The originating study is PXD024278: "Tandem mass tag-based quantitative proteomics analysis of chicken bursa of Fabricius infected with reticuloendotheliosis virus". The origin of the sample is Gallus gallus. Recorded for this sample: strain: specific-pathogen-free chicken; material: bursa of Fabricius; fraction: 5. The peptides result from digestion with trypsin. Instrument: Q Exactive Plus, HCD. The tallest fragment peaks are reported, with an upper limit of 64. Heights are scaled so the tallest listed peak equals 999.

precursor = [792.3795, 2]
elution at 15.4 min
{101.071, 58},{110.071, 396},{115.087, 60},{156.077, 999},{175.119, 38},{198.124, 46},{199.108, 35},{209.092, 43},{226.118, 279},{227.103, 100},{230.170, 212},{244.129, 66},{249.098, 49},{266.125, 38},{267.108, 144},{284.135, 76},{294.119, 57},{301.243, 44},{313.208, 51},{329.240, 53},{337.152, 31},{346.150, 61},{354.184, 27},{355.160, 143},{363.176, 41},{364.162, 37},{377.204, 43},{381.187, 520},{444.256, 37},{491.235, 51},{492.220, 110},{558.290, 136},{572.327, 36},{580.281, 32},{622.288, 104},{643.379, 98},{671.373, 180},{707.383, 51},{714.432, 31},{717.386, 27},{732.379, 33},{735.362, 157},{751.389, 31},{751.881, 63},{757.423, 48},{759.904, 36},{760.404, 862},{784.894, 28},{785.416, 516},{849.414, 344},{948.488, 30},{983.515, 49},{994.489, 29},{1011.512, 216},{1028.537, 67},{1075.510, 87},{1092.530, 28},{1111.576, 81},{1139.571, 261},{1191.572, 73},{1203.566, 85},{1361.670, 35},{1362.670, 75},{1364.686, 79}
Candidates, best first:
1) [TMT6plex]-M[Oxidation]MNINPEQPQH: 95%
Modified residues: a TMT 6/10/11-plex tag on the N-terminus and oxidation on M1
Monoisotopic mass: 1582.7435 Da
Matched intensity: 62%
Cleavages seen: 7 of 10
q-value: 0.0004
Fragment annotation:
{101.071, 58} = imm. Q,{110.071, 396} = imm. H,{115.087, 60} = ?,{156.077, 999} = y1,{175.119, 38} = ?,{198.124, 46} = ?,{199.108, 35} = ?,{209.092, 43} = ?,{226.118, 279} = ?,{227.103, 100} = ?,{230.170, 212} = cleaved tag,{244.129, 66} = ?,{249.098, 49} = ?,{266.125, 38} = y2-18,{267.108, 144} = y2-17,{284.135, 76} = y2,{294.119, 57} = ?,{301.243, 44} = ?,{313.208, 51} = ?,{329.240, 53} = ?,{337.152, 31} = int. PEQ-18,{346.150, 61} = ?,{354.184, 27} = ?,{355.160, 143} = int. PEQ,{363.176, 41} = y3-18,{364.162, 37} = y3-17,{377.204, 43} = b1,{381.187, 520} = y3,{444.256, 37} = ?,{491.235, 51} = y4-18,{492.220, 110} = y4-17,{558.290, 136} = b3-64,{572.327, 36} = ?,{580.281, 32} = ?,{622.288, 104} = b3,{643.379, 98} = ?,{671.373, 180} = b4-64,{707.383, 51} = ?,{714.432, 31} = ?,{717.386, 27} = ?,{732.379, 33} = ?,{735.362, 157} = ?,{751.389, 31} = ?,{751.881, 63} = ?,{757.423, 48} = ?,{759.904, 36} = ?,{760.404, 862} = ?,{784.894, 28} = ?,{785.416, 516} = b5-64,{849.414, 344} = b5,{948.488, 30} = ?,{983.515, 49} = ?,{994.489, 29} = ?,{1011.512, 216} = b7-64,{1028.537, 67} = ?,{1075.510, 87} = b7,{1092.530, 28} = ?,{1111.576, 81} = ?,{1139.571, 261} = b8-64,{1191.572, 73} = ?,{1203.566, 85} = b8,{1361.670, 35} = ?,{1362.670, 75} = ?,{1364.686, 79} = b10-64